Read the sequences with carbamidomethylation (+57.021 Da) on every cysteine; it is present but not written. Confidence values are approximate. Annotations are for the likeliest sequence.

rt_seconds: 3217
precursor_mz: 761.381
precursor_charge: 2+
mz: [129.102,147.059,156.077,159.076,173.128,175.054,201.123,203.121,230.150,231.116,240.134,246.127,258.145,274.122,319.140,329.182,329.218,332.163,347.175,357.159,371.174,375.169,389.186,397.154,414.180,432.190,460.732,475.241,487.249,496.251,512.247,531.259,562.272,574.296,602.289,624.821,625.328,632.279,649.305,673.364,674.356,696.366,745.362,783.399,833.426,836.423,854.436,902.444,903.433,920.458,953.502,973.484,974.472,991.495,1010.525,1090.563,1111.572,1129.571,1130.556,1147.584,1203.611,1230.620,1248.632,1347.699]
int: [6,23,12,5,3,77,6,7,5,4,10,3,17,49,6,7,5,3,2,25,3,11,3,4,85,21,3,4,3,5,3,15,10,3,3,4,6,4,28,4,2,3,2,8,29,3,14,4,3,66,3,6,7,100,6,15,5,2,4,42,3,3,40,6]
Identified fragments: 147.059: a1, 156.077: y1, 159.076: internal TG, 173.128: internal VT-CO, 175.054: b1, 201.123: internal VT, 240.134: internal VTG-H2O, 246.127: a2, 258.145: internal VTG, 274.122: b2, 319.140: y2, 329.182: internal TGVA, 347.175: a3, 357.159: b3-H2O, 375.169: b3, 414.180: b4-H2O, 432.190: b4, 460.732: y8²⁺, 475.241: y3, 487.249: y9-H2O²⁺, 496.251: y9²⁺, 531.259: b5, 562.272: y4, 574.296: y11²⁺, 624.821: y12²⁺, 632.279: y5-NH3, 649.305: y5, 674.356: y13²⁺, 745.362: y6-NH3, 833.426: y7, 902.444: y8-H2O, 903.433: y8-NH3, 920.458: y8, 973.484: y9-H2O, 974.472: y9-NH3, 991.495: y9, 1090.563: y10, 1129.571: y11-H2O, 1130.556: y11-NH3, 1147.584: y11, 1203.611: b12, 1230.620: y12-H2O, 1248.632: y12, 1347.699: y13
Top candidate: (carb)-MVTGVASALSSRYH (prob. 99%)
Backbone bonds with an ion: 12 of 13
Order taken from the database: A8-L9

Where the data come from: Taxonomy: Homo sapiens. Recorded for this sample: clinical group: histologically normal; time: fetal; material: testis; extract: basic reversed-phase peptide fractionation; method: basic reversed-phase fractionation, LTQ Orbitrap Elite; fraction: 19. Fragmentation mode: HCD.